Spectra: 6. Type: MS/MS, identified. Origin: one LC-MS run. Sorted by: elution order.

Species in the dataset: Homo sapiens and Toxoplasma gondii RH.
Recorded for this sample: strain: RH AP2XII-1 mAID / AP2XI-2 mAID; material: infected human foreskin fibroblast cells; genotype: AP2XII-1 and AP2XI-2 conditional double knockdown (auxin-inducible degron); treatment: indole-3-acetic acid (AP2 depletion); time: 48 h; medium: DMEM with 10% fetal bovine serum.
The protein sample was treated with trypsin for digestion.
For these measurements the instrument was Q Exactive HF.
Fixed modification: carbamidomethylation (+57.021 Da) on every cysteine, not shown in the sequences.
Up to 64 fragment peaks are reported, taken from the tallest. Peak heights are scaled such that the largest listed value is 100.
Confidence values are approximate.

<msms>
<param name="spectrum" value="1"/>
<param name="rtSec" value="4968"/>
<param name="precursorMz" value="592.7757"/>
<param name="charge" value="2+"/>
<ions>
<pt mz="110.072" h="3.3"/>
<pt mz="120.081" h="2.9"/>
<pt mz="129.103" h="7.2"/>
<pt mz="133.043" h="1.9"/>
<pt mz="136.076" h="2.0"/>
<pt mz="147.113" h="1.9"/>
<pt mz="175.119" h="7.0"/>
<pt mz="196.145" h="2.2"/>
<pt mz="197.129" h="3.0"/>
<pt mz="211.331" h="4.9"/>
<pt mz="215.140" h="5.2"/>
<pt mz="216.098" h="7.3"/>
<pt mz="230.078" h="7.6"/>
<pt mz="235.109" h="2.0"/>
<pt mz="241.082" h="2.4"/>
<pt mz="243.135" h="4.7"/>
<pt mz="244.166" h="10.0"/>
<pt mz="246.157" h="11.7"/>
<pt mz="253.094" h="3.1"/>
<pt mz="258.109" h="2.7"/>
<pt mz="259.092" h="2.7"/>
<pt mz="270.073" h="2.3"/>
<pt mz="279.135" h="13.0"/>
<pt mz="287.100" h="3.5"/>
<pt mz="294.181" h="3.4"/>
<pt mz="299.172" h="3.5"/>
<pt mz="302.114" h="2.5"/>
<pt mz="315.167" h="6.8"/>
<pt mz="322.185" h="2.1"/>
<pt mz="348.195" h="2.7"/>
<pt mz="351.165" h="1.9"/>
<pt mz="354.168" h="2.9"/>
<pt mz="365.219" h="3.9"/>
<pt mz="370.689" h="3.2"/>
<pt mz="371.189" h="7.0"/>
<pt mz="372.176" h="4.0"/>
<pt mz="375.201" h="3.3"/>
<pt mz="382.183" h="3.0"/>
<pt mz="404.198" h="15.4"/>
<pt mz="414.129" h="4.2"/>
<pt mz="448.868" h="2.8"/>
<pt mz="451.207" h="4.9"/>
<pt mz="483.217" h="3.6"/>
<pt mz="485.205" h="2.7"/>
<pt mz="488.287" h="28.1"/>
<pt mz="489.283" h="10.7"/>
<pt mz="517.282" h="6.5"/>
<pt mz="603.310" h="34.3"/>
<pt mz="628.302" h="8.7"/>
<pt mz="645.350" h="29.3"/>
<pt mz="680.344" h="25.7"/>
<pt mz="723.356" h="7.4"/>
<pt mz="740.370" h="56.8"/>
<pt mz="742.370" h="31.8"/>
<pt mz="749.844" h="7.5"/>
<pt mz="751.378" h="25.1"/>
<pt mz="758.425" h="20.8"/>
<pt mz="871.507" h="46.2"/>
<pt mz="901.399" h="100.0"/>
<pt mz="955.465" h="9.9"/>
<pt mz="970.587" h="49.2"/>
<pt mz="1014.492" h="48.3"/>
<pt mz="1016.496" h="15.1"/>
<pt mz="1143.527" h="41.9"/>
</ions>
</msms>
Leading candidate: NDGFAYLCPK (prob. 0.90)
Mass error: +3.1 ppm; Order not shown by the fragments: N1-D2
Marked peaks:
  120.081 Imm-F
  129.103 y1-H2O+
  133.043 Imm-C(cam)
  136.076 Imm-Y
  147.113 y1+
  230.078 b2+
  244.166 y2+
  270.073 b3-NH3+
  287.100 b3+
  404.198 y3+
  517.282 y4+
  680.344 y5+
  751.378 y6+
  955.465 y8+

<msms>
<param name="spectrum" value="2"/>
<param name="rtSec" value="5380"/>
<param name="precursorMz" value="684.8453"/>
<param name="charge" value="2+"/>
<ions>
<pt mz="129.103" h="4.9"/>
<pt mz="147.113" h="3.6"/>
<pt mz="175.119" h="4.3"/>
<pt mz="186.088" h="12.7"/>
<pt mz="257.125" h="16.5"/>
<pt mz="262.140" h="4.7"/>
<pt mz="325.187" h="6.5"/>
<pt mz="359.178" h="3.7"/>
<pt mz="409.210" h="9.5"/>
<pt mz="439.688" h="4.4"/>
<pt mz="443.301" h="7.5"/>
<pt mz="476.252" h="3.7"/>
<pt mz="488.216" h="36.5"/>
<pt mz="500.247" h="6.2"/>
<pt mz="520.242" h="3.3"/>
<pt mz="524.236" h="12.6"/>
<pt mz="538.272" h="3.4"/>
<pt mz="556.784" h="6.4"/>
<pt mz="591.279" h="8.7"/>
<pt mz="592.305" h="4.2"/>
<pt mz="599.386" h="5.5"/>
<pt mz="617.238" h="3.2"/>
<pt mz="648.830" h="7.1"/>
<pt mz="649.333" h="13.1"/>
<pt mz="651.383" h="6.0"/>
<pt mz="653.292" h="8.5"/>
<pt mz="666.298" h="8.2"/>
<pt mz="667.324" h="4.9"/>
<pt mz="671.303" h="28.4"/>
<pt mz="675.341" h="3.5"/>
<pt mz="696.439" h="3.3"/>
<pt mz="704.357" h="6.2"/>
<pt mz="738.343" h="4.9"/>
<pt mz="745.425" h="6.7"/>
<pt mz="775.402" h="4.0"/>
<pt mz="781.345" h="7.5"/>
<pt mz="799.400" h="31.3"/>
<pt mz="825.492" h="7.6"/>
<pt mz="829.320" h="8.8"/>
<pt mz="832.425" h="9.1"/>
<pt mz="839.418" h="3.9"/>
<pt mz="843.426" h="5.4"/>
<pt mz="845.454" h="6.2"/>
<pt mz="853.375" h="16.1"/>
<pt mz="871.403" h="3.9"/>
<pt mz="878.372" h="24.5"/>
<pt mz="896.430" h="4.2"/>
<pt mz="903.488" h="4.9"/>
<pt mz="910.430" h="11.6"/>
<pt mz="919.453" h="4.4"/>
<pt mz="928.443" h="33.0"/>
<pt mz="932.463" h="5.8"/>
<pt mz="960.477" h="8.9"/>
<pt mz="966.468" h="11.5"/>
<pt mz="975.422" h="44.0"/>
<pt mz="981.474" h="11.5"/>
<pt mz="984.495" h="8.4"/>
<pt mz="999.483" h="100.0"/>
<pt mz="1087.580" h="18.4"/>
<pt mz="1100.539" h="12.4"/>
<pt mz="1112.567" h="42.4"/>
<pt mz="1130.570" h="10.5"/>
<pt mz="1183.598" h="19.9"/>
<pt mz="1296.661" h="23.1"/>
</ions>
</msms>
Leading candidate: ANALAEKFDFDK (prob. 0.99)
Mass error: +2.9 ppm; Order not shown by the fragments: none
Marked peaks:
  129.103 y1-H2O+
  147.113 y1+
  186.088 b2+
  257.125 b3+
  262.140 y2+
  409.210 y3+
  476.252 internal-AEKF
  500.247 y8++
  520.242 internal-EKFD
  524.236 y4+
  556.784 y9++
  592.305 y10++
  649.333 y11++
  653.292 y5-H2O+
  671.303 y5+
  799.400 y6+
  845.454 b8+
  910.430 y7-H2O+
  928.443 y7+
  960.477 b9+
  981.474 y8-H2O+
  999.483 y8+
  1112.567 y9+
  1183.598 y10+
Further peaks fit a co-eluting peptide: IMNVIGEPVDECGPVPAKK, charge 3, m/z 685.02; its peaks: b3+ 359.178, y4+ 443.301, y7+ 696.439, y10+ 1100.539, y12+ 1296.661

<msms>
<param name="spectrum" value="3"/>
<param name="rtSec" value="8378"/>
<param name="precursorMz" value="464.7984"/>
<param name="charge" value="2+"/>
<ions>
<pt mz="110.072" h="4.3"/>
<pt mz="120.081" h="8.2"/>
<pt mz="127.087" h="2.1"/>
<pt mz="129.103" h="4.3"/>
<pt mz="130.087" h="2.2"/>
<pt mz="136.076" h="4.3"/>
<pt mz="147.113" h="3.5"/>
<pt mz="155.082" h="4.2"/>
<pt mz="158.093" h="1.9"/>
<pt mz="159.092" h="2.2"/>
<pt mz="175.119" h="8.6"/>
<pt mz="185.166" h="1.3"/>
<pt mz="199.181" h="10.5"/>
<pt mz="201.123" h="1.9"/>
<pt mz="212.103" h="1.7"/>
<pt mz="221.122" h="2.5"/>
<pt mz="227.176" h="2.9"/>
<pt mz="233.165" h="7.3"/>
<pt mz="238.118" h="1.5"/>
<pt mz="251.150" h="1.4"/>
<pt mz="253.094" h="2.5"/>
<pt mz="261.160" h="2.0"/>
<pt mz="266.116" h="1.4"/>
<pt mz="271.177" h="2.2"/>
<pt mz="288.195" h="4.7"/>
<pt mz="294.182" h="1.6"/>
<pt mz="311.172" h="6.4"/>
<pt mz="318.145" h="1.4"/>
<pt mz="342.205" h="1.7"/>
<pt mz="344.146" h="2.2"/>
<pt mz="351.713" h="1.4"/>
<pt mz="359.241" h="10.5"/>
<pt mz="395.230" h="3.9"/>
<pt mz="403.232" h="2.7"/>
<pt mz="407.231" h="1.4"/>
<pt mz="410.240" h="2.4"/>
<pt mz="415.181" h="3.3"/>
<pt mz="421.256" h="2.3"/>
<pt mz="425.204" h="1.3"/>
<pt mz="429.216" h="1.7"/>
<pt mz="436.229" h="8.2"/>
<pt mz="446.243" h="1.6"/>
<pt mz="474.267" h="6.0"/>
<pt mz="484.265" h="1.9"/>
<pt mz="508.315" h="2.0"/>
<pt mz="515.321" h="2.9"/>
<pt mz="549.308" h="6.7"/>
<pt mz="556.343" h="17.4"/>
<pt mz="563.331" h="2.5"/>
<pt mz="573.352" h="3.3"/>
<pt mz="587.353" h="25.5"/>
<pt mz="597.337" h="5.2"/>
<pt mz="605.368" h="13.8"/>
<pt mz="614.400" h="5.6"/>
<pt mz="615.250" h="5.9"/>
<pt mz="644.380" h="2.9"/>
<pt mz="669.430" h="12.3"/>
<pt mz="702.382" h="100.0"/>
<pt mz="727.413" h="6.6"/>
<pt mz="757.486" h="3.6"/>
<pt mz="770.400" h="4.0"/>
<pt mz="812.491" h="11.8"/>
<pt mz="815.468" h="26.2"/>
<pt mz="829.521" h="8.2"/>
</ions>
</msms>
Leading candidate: LLPPITFK (prob. 0.99)
Mass error: +3.1 ppm; Order not shown by the fragments: none
Marked peaks:
  120.081 Imm-F
  129.103 y1-H2O+
  130.087 y1-NH3+
  147.113 y1+
  199.181 a2+
  227.176 b2+
  294.182 y2+
  351.713 y6++
  395.230 y3+
  508.315 y4+
  587.353 y5-H2O+
  605.368 y5+

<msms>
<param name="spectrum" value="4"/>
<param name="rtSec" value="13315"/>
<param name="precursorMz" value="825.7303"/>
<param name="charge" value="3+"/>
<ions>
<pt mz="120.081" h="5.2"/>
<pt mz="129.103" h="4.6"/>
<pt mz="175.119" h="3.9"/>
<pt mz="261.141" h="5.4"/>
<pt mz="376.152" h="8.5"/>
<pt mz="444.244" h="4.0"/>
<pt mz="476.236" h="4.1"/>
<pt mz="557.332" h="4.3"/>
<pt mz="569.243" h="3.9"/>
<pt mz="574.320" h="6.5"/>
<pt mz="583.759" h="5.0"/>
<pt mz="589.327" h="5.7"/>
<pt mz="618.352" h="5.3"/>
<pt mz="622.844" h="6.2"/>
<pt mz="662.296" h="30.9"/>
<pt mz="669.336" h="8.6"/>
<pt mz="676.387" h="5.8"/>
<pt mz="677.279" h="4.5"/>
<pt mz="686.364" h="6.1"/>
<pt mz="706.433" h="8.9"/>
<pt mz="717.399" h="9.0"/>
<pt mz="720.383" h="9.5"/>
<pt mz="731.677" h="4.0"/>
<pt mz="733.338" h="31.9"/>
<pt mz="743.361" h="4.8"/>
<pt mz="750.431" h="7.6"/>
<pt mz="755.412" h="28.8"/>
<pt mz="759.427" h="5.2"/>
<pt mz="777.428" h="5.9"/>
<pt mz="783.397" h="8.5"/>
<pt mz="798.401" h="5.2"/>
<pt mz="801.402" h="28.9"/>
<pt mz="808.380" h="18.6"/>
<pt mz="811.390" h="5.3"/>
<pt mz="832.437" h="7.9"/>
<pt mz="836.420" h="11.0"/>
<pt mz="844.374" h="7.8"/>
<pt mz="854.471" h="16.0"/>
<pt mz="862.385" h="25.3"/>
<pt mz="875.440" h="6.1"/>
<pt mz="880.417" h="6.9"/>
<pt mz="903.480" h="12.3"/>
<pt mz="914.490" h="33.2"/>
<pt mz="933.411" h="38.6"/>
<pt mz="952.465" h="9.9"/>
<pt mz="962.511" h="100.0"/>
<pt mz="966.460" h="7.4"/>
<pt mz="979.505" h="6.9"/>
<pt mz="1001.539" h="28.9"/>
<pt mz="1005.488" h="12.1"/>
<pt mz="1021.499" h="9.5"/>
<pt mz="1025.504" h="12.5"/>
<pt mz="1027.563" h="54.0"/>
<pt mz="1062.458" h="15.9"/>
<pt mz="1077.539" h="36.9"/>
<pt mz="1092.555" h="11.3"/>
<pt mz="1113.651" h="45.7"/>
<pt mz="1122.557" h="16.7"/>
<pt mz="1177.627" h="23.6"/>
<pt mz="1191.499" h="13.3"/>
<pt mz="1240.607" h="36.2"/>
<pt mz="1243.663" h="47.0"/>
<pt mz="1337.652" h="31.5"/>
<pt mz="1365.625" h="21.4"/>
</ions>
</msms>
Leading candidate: KESVLEDLIQEEEAEAGEEEAK (prob. 0.99)
Mass error: +5.8 ppm; Order not shown by the fragments: K1-V4, Q10-E11, G17-E18, E19-K22
Marked peaks:
  129.103 y1-H2O+
  444.244 b4+
  476.236 y4+
  557.332 b5+
  662.296 y6+
  669.336 b6-NH3+
  686.364 b6+
  733.338 y7+
  783.397 b7-H2O+
  798.401 b14-H2O++
  801.402 b7+
  844.374 y8-H2O+
  862.385 y8+
  914.490 b8+
  933.411 y9+
  1027.563 b9+
  1062.458 y10+
  1191.499 y11+

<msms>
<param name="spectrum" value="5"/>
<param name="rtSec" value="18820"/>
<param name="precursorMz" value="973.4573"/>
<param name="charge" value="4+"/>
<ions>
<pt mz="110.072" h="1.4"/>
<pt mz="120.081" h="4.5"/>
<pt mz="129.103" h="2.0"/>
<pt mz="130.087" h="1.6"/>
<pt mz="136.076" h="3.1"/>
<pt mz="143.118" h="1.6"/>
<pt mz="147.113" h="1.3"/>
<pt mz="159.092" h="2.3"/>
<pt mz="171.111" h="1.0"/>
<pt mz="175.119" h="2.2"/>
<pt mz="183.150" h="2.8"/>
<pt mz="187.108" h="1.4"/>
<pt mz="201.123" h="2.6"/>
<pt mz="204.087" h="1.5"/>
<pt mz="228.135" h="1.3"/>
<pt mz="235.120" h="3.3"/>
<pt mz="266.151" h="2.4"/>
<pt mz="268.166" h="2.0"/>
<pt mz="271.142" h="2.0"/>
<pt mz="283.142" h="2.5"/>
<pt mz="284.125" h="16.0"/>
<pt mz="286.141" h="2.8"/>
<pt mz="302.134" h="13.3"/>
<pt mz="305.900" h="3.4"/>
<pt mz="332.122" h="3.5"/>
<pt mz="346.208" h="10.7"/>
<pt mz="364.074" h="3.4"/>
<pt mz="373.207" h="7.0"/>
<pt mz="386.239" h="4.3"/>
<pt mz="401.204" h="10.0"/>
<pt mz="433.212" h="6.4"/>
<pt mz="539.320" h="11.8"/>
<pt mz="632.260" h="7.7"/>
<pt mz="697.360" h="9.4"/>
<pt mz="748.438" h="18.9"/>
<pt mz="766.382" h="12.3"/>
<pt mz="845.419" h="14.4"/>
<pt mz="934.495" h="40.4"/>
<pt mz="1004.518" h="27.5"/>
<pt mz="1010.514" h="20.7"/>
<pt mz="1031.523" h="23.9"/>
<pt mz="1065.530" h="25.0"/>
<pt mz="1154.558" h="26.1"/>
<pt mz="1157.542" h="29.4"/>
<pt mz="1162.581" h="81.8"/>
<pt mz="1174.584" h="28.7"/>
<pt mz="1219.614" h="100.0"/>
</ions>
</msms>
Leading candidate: DSVVFPAITGVSQQFCTDSWCSAQGPMGEAFAIAQK (prob. 0.90)
Mass error: +6.4 ppm; Order not shown by the fragments: D1-V3, F5-Q24, G28-E29, A30-I33, A34-Q35
Marked peaks:
  120.081 Imm-F
  129.103 y1-H2O+
  130.087 y1-NH3+
  147.113 y1+
  159.092 Imm-W
  187.108 internal-SV
  283.142 internal-QGP
  284.125 b3-H2O+
  302.134 b3+
  346.208 y3+
  373.207 a4+
  401.204 b4+
  539.320 internal-PAITGV
  748.438 y7+
  934.495 y9+
  1065.530 y10+
  1162.581 y11+
  1219.614 y12+

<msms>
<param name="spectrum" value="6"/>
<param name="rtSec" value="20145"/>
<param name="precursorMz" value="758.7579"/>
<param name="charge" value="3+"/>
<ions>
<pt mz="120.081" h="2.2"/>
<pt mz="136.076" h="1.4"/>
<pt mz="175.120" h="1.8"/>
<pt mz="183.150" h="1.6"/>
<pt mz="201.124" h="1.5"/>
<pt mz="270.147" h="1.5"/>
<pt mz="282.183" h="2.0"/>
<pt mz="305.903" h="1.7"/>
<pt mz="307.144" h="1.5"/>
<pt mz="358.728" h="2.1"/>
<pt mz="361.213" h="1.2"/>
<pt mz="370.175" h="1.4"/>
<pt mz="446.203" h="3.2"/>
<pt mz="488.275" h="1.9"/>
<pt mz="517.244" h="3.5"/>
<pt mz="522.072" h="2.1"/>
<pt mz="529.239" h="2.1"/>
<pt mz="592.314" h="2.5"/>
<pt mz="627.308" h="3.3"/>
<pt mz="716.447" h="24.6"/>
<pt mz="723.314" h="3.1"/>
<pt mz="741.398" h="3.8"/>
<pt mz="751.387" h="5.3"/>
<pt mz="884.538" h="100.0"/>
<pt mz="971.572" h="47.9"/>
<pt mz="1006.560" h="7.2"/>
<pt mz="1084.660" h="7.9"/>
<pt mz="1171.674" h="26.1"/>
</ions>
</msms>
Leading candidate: SGTAFAPIASSLSLSPAPLAFLR (prob. 0.90)
Mass error: +4.4 ppm; Order not shown by the fragments: S1-S13, P16-A17, P18-L22
Marked peaks:
  120.081 Imm-F
  175.120 y1+
  201.124 internal-SL
  282.183 internal-API
  358.728 y6++
  446.203 b5-H2O+
  517.244 b6-H2O+
  716.447 y6+
  884.538 y8+
  971.572 y9+
  1006.560 y20-NH3++
  1084.660 y10+